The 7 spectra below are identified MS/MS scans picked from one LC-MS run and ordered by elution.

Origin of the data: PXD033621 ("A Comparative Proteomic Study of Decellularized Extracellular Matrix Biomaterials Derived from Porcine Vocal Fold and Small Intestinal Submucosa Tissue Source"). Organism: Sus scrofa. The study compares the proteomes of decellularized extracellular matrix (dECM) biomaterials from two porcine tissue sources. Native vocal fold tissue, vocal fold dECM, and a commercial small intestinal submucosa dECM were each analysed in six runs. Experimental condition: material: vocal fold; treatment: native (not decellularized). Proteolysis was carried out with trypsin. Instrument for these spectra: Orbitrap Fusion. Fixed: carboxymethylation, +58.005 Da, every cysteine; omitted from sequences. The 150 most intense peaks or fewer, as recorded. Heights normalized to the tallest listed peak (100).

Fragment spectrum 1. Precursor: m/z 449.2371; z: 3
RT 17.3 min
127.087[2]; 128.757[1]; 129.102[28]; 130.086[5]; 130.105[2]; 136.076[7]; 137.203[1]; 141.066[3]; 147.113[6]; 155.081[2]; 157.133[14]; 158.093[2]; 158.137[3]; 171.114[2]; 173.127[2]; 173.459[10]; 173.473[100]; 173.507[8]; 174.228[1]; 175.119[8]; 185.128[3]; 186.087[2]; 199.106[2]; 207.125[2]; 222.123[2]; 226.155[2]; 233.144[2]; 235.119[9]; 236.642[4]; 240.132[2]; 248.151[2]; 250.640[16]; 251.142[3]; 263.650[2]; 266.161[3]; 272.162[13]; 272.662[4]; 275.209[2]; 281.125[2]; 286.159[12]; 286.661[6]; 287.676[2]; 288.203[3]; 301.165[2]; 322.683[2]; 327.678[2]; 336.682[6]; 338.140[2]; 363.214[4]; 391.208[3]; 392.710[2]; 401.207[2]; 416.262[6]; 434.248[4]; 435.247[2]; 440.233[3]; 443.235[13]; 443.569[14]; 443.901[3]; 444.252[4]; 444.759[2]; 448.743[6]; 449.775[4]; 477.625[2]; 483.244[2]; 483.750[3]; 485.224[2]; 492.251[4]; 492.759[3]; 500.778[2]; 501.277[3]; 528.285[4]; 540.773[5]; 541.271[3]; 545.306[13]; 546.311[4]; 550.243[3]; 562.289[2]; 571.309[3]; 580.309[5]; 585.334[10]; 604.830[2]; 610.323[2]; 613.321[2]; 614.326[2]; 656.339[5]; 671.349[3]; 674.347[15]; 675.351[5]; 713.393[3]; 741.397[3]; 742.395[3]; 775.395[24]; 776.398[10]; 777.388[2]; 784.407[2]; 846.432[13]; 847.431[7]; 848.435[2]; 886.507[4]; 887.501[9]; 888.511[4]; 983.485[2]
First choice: HKPHATEEQLR (confidence 99%)
Elemental formula: C57H92N20O18 | Calculated monoisotopic mass: 1344.6898 Da | Explained intensity: 38%
Peaks accounted for: 775.395 = y6 | 250.640 = b4(2+) | 674.347 = y5 | 443.569 = precursor-H2O(3+) isotope | 846.432 = y7 | 545.306 = y4 | 443.235 = precursor-H2O(3+) | 286.159 = b5(2+) | 776.398 = y6 isotope | 175.119 = y1 | 847.431 = y7 isotope | 286.661 = b5(2+) isotope | 336.682 = b6(2+) | 416.262 = y3 | 540.773 = y9(2+) | 675.351 = y5 isotope | 656.339 = y5-H2O | 492.251 = y8(2+) | 363.214 = b3 | 546.311 = y4 isotope | 443.901 = precursor-H2O(3+) 2nd isotope | 541.271 = y9(2+) isotope | 251.142 = b4(2+) isotope | 288.203 = y2 | 571.309 = b5 | 266.161 = b2 | 401.207 = b7(2+) | 248.151 = b2-H2O | 158.093 = y1-NH3 | 848.435 = y7 2nd isotope | 983.485 = y8 | 604.830 = y10(2+) | 483.244 = b4-NH3 | 327.678 = b6-H2O(2+)

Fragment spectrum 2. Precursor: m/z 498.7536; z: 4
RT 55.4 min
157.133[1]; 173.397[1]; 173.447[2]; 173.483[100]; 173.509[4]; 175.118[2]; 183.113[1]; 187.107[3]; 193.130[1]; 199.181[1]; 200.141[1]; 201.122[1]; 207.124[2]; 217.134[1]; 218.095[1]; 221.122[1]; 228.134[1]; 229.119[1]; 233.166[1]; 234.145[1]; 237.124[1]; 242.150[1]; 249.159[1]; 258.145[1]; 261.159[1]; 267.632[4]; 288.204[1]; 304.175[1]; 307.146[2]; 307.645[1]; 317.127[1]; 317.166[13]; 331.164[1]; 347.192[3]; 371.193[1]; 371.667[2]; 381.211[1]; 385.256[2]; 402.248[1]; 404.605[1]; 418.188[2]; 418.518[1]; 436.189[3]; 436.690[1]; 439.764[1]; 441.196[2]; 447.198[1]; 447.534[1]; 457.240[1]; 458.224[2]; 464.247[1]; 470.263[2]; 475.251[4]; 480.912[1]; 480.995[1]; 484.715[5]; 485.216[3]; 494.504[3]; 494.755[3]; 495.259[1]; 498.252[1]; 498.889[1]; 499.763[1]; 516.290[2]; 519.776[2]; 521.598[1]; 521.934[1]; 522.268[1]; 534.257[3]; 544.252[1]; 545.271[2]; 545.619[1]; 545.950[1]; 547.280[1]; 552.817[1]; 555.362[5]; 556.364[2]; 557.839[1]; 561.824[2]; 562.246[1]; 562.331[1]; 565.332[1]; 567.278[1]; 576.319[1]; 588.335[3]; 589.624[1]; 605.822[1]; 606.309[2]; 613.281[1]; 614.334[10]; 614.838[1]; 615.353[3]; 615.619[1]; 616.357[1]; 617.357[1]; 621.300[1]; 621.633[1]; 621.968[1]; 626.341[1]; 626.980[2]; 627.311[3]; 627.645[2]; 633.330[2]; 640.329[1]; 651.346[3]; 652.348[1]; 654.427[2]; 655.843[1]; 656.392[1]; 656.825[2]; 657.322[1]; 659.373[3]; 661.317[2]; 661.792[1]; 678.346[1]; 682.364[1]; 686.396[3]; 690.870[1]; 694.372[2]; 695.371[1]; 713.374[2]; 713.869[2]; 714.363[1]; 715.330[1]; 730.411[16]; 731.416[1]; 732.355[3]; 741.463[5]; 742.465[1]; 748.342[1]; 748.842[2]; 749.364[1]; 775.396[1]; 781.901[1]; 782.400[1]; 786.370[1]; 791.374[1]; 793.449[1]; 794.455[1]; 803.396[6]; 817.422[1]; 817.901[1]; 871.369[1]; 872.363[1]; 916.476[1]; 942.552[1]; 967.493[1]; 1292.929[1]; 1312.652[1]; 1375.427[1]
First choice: INMAHLCIAGSHAVNGVAR (confidence 90%)
Elemental formula: C83H138N28O25S2 | Calculated monoisotopic mass: 1990.9829 Da | Explained intensity: 14%
Peaks accounted for: 475.251 = y10-H2O(2+) | 627.311 = y18(3+) isotope | 686.396 = y7 | 615.353 = y6 | 494.755 = precursor-NH3(4+) isotope | 494.504 = precursor-NH3(4+) | 175.118 = y1 | 516.290 = y5 | 627.645 = y18(3+) 2nd isotope | 519.776 = y11(2+) | 713.374 = y14(2+) | 656.825 = y13(2+) | 545.271 = y16(3+) | 626.980 = y18(3+) | 781.901 = y15(2+) | 228.134 = b2 | 521.598 = y15(3+) | 521.934 = y15(3+) isotope | 817.422 = y16(2+) | 657.322 = y13(2+) isotope | 782.400 = y15(2+) isotope | 522.268 = y15(3+) 2nd isotope | 576.319 = y12(2+) | 967.493 = y10 | 200.141 = a2 | 616.357 = y6 isotope | 567.278 = b5 | 1312.652 = y13 | 402.248 = y4

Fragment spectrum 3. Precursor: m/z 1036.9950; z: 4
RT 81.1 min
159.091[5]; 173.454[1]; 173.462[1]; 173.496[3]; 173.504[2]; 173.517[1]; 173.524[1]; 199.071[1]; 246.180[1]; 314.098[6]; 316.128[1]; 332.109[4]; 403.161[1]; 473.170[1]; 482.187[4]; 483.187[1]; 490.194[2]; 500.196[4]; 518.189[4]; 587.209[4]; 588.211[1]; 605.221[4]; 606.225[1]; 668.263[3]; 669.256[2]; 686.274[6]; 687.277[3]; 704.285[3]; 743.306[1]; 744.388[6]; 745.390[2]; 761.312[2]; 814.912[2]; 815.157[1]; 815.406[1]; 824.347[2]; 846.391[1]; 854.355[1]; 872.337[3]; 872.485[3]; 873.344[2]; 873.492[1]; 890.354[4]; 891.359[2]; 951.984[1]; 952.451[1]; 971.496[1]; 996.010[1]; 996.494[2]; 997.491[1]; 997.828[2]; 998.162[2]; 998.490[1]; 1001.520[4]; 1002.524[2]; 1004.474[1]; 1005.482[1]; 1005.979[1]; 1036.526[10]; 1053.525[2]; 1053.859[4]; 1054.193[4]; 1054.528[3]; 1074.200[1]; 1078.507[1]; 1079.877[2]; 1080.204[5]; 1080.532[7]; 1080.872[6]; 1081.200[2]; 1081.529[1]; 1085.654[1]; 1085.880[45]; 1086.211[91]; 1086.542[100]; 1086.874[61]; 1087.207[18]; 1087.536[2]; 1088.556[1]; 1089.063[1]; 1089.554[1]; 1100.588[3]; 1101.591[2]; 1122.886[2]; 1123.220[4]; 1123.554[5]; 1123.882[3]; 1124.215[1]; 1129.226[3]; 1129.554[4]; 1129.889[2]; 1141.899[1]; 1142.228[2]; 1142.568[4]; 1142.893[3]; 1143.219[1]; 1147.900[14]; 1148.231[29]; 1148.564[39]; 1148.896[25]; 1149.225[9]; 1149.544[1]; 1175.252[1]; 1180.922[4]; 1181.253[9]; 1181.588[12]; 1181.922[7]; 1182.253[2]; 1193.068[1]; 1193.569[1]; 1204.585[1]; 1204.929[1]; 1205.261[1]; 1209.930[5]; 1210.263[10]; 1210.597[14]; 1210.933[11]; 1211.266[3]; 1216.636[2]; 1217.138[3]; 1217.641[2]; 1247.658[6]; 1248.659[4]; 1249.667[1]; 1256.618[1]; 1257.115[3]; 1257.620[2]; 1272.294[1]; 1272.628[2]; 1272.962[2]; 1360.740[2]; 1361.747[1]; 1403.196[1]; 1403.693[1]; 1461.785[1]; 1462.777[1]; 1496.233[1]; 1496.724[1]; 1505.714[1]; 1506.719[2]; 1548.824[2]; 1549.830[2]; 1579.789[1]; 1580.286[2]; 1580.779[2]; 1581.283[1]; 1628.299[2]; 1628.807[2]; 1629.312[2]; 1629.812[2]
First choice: DSEWSVGEPPAGEEQDKQNANSQLSTLFVEKPQSGEVK (confidence 99%)
Elemental formula: C177H274N48O67 | Calculated monoisotopic mass: 4143.9509 Da | Explained intensity: 77%
Peaks accounted for: 1086.542 = y30(3+) 2nd isotope | 1086.211 = y30(3+) isotope | 1086.874 = y30(3+) 3rd isotope | 1085.880 = y30(3+) | 1148.564 = y32(3+) 2nd isotope | 1148.231 = y32(3+) isotope | 1148.896 = y32(3+) 3rd isotope | 1147.900 = y32(3+) | 1210.597 = y34(3+) 2nd isotope | 1181.588 = y33(3+) 2nd isotope | 1210.933 = y34(3+) 3rd isotope | 1210.263 = y34(3+) isotope | 1181.253 = y33(3+) isotope | 1181.922 = y33(3+) 3rd isotope | 686.274 = b6-H2O | 744.388 = y7 | 1247.658 = y11 | 314.098 = b3-H2O | 1209.930 = y34(3+) | 159.091 = W immonium | 1053.859 = y29(3+) isotope | 1180.922 = y33(3+) | 605.221 = b5 | 332.109 = b3 | 518.189 = b4 | 1248.659 = y11 isotope | 890.354 = b8 | 1054.193 = y29(3+) 2nd isotope | 587.209 = b5-H2O | 1001.520 = y9 | 1100.588 = y10 | 1054.528 = y29(3+) 3rd isotope | 1217.138 = y22(2+) isotope | 872.485 = y8 | 687.277 = b6-H2O isotope | 704.285 = b6 | 872.337 = b8-H2O | 1628.807 = y30(2+) isotope | 1101.591 = y10 isotope | 1629.312 = y30(2+) 2nd isotope | 1002.524 = y9 isotope | 1580.779 = y29(2+) 2nd isotope | 1580.286 = y29(2+) isotope | 1548.824 = y14 | 1217.641 = y22(2+) 2nd isotope | 1549.830 = y14 isotope | 761.312 = b7 | 745.390 = y7 isotope | 1628.299 = y30(2+) | 1629.812 = y30(2+) 3rd isotope | 1360.740 = y12 | 1053.525 = y29(3+) | 1216.636 = y22(2+) | 891.359 = b8 isotope | 873.344 = b8-H2O isotope | 490.194 = a4 | 246.180 = y2 | 1089.063 = y20(2+) isotope | 1461.785 = y13 | 1361.747 = y12 isotope | 403.161 = SEW internal | 1581.283 = y29(2+) 3rd isotope | 743.306 = b7-H2O | 1462.777 = y13 isotope | 1088.556 = y20(2+) | 606.225 = b5 isotope | 316.128 = EW internal | 873.492 = y8 isotope | 996.010 = y18(2+) | 1249.667 = y11 2nd isotope | 588.211 = b5-H2O isotope | 1579.789 = y29(2+)

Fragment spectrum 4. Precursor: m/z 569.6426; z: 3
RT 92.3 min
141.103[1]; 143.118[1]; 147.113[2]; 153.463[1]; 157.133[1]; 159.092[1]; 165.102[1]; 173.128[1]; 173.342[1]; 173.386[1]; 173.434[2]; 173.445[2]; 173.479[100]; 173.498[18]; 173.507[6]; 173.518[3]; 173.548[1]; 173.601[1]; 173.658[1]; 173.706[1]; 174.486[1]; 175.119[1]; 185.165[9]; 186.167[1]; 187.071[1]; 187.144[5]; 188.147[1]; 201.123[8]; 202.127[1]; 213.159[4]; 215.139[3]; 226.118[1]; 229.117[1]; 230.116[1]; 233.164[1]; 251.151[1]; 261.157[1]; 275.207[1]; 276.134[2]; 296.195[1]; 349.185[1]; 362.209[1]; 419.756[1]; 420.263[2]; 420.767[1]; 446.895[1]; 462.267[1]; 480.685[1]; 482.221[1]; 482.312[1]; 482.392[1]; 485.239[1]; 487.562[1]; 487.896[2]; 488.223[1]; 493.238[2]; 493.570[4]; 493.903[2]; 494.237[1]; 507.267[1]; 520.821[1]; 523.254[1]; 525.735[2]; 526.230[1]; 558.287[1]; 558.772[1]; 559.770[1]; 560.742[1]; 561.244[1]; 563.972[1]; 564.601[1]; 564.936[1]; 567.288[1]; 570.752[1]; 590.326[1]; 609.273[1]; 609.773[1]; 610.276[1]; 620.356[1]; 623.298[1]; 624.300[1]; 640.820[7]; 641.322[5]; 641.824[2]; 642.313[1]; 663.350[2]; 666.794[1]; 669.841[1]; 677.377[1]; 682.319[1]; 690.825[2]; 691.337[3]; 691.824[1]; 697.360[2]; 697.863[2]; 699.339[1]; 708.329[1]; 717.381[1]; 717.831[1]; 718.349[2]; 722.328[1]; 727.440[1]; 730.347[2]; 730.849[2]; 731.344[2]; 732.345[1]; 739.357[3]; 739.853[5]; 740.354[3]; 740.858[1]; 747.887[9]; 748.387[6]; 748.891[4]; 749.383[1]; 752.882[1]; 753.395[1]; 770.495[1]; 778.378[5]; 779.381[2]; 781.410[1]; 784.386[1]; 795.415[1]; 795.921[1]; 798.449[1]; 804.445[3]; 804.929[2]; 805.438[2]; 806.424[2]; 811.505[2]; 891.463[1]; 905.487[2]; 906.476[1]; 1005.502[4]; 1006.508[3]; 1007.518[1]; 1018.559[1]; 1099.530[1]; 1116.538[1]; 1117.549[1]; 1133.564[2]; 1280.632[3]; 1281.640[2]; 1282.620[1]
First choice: VLTLFQNIDNCLKK (confidence 99%)
Elemental formula: C76H127N19O23S | Calculated monoisotopic mass: 1705.9073 Da | Explained intensity: 25%
Peaks accounted for: 185.165 = a2 | 747.887 = y12(2+) | 640.820 = y10(2+) | 748.387 = y12(2+) isotope | 778.378 = y6 | 641.322 = y10(2+) isotope | 1005.502 = y8 | 213.159 = b2 | 748.891 = y12(2+) 2nd isotope | 1006.508 = y8 isotope | 1280.632 = y10 | 697.360 = y11(2+) | 663.350 = y5 | 1133.564 = y9 | 147.113 = y1 | 697.863 = y11(2+) isotope | 779.381 = y6 isotope | 641.824 = y10(2+) 2nd isotope | 1281.640 = y10 isotope | 567.288 = y9(2+) | 1007.518 = y8 2nd isotope | 891.463 = y7 | 798.449 = b7-H2O | 186.167 = a2 isotope | 795.921 = y13-NH3(2+) | 795.415 = y13-H2O(2+) | 1116.538 = y9-NH3 | 362.209 = TLF internal | 563.972 = precursor-NH3(3+) | 558.772 = y9-NH3(2+) | 275.207 = y2 | 1117.549 = y9-NH3 isotope | 296.195 = b3-H2O

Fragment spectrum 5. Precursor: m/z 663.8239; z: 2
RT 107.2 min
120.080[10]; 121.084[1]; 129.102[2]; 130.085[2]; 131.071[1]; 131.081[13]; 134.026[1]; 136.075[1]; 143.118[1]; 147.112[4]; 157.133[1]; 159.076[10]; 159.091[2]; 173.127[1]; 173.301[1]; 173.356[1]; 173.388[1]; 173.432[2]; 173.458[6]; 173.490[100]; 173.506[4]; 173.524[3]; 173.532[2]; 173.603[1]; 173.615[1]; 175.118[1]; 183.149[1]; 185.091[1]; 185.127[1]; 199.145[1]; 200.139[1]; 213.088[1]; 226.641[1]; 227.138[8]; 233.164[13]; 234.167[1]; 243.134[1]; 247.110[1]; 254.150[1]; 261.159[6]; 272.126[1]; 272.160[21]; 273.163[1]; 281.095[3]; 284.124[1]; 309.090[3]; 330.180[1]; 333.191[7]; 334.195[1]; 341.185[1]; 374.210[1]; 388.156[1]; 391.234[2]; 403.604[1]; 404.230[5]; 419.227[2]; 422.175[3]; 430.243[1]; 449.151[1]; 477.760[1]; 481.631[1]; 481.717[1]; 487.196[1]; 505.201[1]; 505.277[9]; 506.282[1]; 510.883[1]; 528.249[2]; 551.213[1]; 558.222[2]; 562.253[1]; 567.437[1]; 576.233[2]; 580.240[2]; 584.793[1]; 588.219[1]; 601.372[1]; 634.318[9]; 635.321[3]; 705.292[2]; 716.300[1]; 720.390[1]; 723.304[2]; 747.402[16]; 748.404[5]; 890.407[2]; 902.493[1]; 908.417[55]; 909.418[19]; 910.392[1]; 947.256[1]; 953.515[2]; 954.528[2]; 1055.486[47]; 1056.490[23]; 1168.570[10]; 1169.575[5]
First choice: SALFCLETAWK (confidence 99%)
Elemental formula: C61H91N13O18S | Calculated monoisotopic mass: 1325.6326 Da | Explained intensity: 65%
Peaks accounted for: 908.417 = y7 | 1055.486 = y8 | 1056.490 = y8 isotope | 272.160 = b3 | 909.418 = y7 isotope | 747.402 = y6 | 131.081 = a2 | 233.164 = LF-CO internal | 120.080 = F immonium | 1168.570 = y9 | 159.076 = b2 | 505.277 = y4 | 634.318 = y5 | 333.191 = y2 | 261.159 = LF internal | 1169.575 = y9 isotope | 748.404 = y6 isotope | 404.230 = y3 | 147.112 = y1 | 309.090 = FC internal | 635.321 = y5 isotope | 422.175 = LFC internal | 281.095 = FC-CO internal | 129.102 = y1-H2O | 130.085 = y1-NH3 | 528.249 = y8(2+) | 419.227 = b4 | 890.407 = y7-H2O | 391.234 = a4 | 159.091 = W immonium | 580.240 = b5 | 157.133 = AL-CO internal | 584.793 = y9(2+) | 551.213 = FCLE internal | 234.167 = LF-CO internal isotope | 273.163 = b3 isotope | 185.127 = AL internal | 506.282 = y4 isotope | 334.195 = y2 isotope | 243.134 = LE internal | 254.150 = b3-H2O | 374.210 = y6(2+) | 121.084 = F immonium isotope

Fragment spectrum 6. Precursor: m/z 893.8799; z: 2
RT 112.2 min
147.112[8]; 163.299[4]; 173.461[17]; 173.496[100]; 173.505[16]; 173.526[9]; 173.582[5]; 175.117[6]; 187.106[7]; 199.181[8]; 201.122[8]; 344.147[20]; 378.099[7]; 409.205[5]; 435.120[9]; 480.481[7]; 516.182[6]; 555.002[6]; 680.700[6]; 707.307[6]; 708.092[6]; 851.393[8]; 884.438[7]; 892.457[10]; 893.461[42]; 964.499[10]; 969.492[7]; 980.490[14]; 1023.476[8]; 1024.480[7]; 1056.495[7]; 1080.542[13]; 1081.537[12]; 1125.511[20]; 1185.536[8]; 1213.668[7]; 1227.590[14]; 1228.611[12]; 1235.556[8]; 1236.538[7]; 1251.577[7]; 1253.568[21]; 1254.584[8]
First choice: TCDGVQCAFEELVEK (confidence 90%)
Elemental formula: C74H115N17O30S2 | Calculated monoisotopic mass: 1785.7437 Da | Explained intensity: 18%
Peaks accounted for: 1253.568 = y10 | 1125.511 = y9 | 964.499 = y8 | 435.120 = b4 | 1235.556 = y10-H2O | 147.112 = y1 | 1236.538 = y10-NH3 | 378.099 = b3 | 516.182 = b5-H2O

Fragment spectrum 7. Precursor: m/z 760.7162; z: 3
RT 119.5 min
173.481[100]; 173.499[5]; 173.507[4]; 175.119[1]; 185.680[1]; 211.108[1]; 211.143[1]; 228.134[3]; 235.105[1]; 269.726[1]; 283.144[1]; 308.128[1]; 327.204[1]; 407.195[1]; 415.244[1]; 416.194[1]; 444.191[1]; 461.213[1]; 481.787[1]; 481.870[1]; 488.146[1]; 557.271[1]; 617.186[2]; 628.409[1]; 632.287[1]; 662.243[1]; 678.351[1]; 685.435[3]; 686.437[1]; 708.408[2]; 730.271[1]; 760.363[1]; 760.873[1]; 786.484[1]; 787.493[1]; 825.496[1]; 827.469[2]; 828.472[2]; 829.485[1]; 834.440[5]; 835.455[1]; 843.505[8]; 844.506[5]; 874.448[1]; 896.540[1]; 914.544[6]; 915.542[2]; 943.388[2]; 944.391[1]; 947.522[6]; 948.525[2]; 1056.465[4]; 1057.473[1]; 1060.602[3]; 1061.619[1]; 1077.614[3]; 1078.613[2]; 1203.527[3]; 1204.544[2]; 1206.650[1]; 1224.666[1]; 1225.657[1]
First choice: VQVPNCDEIFYAGTGNLLLR (confidence 90%)
Elemental formula: C101H158N26O32S | Calculated monoisotopic mass: 2279.1256 Da | Explained intensity: 28%
Peaks accounted for: 843.505 = y8 | 914.544 = y9 | 844.506 = y8 isotope | 1056.465 = b9 | 228.134 = b2 | 685.435 = y6 | 1077.614 = y10 | 1203.527 = b10 | 943.388 = b8 | 915.542 = y9 isotope | 1078.613 = y10 isotope | 617.186 = PNCDE internal | 327.204 = b3 | 786.484 = y7 | 1057.473 = b9 isotope | 944.391 = b8 isotope | 730.271 = PNCDEI internal | 1224.666 = y11 | 175.119 = y1 | 825.496 = y8-H2O | 787.493 = y7 isotope | 211.108 = b2-NH3 | 686.437 = y6 isotope | 1206.650 = y11-H2O | 488.146 = PNCD internal | 896.540 = y9-H2O | 628.409 = y5